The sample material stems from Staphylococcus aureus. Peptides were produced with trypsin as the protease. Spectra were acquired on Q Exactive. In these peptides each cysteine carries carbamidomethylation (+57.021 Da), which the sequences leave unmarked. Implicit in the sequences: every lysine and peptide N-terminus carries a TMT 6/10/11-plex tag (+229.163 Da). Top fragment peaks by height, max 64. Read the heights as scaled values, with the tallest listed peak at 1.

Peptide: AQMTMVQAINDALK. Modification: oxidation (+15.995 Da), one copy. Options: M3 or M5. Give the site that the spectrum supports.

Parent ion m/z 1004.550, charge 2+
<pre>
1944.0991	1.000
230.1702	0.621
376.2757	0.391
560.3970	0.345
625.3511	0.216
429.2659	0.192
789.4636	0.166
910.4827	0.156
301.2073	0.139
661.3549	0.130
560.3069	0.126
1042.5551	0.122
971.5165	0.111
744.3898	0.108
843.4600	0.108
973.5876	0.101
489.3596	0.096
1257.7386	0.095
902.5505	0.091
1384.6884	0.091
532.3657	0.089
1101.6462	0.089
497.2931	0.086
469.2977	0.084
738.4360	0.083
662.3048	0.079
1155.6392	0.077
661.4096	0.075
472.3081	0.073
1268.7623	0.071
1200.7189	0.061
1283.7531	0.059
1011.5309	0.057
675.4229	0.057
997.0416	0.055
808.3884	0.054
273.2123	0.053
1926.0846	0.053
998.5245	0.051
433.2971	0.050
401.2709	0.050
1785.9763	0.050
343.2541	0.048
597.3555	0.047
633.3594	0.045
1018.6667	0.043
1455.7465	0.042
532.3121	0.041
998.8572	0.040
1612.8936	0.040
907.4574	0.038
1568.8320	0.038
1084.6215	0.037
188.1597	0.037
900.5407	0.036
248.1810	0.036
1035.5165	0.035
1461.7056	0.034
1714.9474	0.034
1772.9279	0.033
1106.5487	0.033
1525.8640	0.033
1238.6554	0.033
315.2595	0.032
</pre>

Site = M5; peptide = AQMTM(ox)VQAINDALK. Putting the modification on M5 matches b3 at 560.3069 and b4 at 661.3549; putting it on M3 does not.

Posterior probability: 99%
Peak annotations:
  230.1702 cleaved tag
  376.2757 y1
  560.3970 y3
  429.2659 b2
  789.4636 y5
  301.2073 b1
  661.3549 b4
  560.3069 b3
  1042.5551 b8-CH4SO
  971.5165 b7-CH4SO
  744.3898 b5-CH4SO
  843.4600 b6-CH4SO
  973.5876 y7
  489.3596 y2
  902.5505 y6
  1101.6462 y8
  1155.6392 b9-CH4SO
  1200.7189 y9
  1283.7531 y10-CH4SO
  675.4229 y4
  808.3884 b5
  273.2123 a1
  401.2709 a2
  633.3594 a4
  1455.7465 b12-CH4SO
  532.3121 a3
  907.4574 b6
  1568.8320 b13-CH4SO
  1084.6215 y8-NH3
  1035.5165 b7
  1106.5487 b8